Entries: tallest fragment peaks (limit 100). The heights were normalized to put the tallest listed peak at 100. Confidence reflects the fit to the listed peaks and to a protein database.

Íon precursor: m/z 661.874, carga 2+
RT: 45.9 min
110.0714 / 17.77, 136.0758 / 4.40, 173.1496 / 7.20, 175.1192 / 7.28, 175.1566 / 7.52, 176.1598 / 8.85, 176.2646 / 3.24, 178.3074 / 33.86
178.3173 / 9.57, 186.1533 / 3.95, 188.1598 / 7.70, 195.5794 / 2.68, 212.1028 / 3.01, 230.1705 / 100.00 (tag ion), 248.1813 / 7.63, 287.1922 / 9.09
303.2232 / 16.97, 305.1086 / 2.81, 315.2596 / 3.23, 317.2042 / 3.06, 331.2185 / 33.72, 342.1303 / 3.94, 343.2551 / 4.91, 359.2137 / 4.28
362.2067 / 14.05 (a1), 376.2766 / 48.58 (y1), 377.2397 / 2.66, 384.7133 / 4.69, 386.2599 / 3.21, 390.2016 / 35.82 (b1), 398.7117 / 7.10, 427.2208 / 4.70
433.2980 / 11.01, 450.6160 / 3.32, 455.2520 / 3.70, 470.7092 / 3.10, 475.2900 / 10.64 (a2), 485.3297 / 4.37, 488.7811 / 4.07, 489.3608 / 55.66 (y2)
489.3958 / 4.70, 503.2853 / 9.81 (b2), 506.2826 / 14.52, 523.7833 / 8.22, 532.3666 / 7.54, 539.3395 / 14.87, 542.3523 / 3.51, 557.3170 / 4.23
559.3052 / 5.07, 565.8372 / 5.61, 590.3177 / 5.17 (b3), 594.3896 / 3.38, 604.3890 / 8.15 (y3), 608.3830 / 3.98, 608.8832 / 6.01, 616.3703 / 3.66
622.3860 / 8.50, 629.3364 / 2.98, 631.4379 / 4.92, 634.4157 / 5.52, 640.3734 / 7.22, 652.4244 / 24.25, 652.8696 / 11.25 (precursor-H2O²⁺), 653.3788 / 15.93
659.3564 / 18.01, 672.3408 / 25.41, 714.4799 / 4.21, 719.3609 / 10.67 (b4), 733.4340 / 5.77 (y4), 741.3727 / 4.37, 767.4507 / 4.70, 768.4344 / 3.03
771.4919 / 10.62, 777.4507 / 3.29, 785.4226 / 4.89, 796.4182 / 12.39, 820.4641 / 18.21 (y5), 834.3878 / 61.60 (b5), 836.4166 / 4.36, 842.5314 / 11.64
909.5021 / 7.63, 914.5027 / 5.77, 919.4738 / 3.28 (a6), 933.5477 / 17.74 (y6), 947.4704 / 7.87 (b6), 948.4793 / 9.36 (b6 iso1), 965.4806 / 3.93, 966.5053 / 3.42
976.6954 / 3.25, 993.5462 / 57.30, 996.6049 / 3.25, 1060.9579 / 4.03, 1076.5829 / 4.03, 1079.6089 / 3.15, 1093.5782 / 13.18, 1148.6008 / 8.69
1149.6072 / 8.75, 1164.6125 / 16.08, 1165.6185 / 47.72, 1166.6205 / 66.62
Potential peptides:
* (+229.16)-C(+57.02)ISEDIK(+229.16) | 99%
Chemical formula: C51[13C]8H101N11[15N]2O18S
Theoretical neutral mass: 1321.7317 Da
Explained intensity: 36%
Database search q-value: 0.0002
Protein: Transmembrane emp24 domain-containing protein p24delta9 (At1g26690, Q9LQY3)
Species: Arabidopsis thaliana
Measured neutral mass: 1321.733 Da
Residues whose order the peaks leave open: none

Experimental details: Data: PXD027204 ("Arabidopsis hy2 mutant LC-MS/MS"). This sample is of Arabidopsis thaliana origin. Sample conditions: strain: Col-4; material: seedlings; genotype: wild type; medium: half-strength Murashige and Skoog, 1% sucrose, agar; fraction: 5. Proteins were cut into peptides with trypsin. Spectra were acquired by HCD fragmentation; the instrument was Orbitrap Fusion Lumos.